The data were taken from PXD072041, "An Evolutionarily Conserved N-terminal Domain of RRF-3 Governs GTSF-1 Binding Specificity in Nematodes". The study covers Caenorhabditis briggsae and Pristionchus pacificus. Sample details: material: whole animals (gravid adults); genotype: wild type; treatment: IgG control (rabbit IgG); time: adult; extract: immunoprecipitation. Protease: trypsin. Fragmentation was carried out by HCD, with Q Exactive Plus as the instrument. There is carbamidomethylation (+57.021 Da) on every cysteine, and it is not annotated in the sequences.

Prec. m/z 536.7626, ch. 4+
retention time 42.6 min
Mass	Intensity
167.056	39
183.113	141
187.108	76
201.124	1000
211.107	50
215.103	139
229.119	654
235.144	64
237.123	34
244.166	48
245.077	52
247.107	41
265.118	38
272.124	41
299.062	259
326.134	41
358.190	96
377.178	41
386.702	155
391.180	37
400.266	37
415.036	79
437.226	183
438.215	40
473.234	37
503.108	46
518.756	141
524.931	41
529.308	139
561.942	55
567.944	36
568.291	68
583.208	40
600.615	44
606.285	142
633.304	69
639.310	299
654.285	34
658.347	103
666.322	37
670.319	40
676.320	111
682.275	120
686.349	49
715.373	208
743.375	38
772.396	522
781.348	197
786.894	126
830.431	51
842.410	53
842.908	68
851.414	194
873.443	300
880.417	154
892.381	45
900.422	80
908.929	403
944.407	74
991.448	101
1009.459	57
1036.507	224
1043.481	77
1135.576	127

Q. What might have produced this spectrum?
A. VEVDESNHVVYTGGEERPK, probability 99%

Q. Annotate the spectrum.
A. 187.11 internal VD-CO | 201.12 a2+ | 211.11 b2-H2O+ | 215.10 internal VD | 229.12 b2+ | 237.12 internal YT-CO | 244.17 y2+ | 245.08 internal DE | 247.11 internal YT-H2O | 265.12 internal YT | 358.19 y6++ | 386.70 y7++ | 400.27 y3+ | 437.23 y8++ | 518.76 y9++ | 524.93 y14+++ | 529.31 y4+ | 567.94 y15+++ | 568.29 y10++ | 606.29 y16+++ | 639.31 y17+++ | 658.35 y5+ | 686.35 y12++ | 715.37 y6+ | 743.38 y13++ | 772.40 y7+ | 786.89 y14++ | 842.41 y15-H2O++ | 842.91 y15-NH3++ | 851.41 y15++ | 873.44 y8+ | 892.38 b8-H2O+ | 900.42 y16-NH3++ | 908.93 y16++ | 991.45 b9-H2O+ | 1009.46 b9+ | 1036.51 y9+ | 1135.58 y10+

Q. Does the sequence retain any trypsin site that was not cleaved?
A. No site was missed.

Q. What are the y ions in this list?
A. y2, y3, y4, y5, y6, y7, y8, y9, y10, y12, y13, y14, y15, y16 and y17.

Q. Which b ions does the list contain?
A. b2 and b9.

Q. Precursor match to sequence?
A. That is an error of +1.5 ppm, since the calculated m/z is 536.7618.